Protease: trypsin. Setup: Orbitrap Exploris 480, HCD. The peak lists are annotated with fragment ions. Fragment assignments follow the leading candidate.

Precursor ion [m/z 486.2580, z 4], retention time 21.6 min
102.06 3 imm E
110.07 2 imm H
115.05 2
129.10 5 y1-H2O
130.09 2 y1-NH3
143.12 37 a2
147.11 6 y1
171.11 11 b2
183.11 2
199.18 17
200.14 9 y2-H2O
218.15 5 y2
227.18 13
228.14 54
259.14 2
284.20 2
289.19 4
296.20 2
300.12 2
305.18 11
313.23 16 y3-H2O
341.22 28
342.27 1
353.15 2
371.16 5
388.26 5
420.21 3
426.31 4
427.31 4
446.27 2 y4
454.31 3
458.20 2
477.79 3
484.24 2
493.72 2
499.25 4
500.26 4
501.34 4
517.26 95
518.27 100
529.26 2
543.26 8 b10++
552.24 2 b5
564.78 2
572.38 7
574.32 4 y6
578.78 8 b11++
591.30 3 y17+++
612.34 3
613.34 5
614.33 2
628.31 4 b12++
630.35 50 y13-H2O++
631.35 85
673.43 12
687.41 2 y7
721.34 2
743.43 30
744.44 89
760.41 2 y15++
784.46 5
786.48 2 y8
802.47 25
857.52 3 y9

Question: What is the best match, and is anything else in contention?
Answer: AVDHEIEGPHAVIGADLAK [99%]
Probably co-isolated: GGIIIPDSAK [z=2] - b2 115.05, b3 228.14, y3 305.18, b4 341.22, y4 420.21, b5 454.31, y5 517.26, y7 743.43